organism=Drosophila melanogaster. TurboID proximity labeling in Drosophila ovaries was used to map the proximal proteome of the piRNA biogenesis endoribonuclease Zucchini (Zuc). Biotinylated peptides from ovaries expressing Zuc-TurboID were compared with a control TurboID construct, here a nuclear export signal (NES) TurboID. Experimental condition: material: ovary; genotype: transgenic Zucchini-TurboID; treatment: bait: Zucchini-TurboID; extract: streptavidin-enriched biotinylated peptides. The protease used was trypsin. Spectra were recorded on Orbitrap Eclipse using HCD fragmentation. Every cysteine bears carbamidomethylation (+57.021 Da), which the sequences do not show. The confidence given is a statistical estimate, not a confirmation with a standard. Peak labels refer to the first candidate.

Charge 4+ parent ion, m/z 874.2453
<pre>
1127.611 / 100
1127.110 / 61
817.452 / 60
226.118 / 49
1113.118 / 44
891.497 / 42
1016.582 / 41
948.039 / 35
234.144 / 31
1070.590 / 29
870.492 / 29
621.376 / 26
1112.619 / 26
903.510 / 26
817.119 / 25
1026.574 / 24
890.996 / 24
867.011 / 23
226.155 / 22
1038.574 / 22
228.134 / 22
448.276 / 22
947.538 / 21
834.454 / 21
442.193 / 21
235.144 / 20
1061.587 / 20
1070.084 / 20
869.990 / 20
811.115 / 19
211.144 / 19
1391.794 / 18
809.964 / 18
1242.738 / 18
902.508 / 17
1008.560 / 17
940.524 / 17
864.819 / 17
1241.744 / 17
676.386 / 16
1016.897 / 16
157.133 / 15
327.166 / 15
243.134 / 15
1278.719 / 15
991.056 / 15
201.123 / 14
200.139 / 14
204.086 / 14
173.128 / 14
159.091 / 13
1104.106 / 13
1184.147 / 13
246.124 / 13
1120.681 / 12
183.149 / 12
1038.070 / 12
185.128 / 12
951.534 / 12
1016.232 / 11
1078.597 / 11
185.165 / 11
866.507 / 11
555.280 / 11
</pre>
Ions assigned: y2 +SK = 234.14, y4 +TL = 448.28, y6 +ID = 676.39, y8 +NI = 903.51, y11 +PKL = 1241.74, y11++ = 621.38, b15++ = 834.45, b16++ +L = 891.00, b17++ +I = 947.54, b18++ +S = 991.06, b19++ +A = 1026.57, b20++ +S = 1070.08, b21++ +N = 1127.11, b25+++ = 902.51, b28+++ +IID = 1016.23, precursor-NH3++++ = 869.99, b16++ isotope = 891.50, b17++ isotope = 948.04, b20++ isotope = 1070.59, b21++ isotope = 1127.61, y11 isotope = 1242.74
Candidates: {"YCEPAIRRAVPLALGLISASNPKLNIIDTLSK": "90%"}
PTMs: only the fixed ones; Calculated mass: 3492.9490 Da; Source protein: 26S proteasome non-ATPase regulatory subunit 2 (Rpn1, Q9VW54); Organism: Drosophila melanogaster; Measured neutral mass: 3492.952 Da; Order not fixed by the main ion series: Y1-G15, P22-L24, I27-D28, T29-L30, S31-K32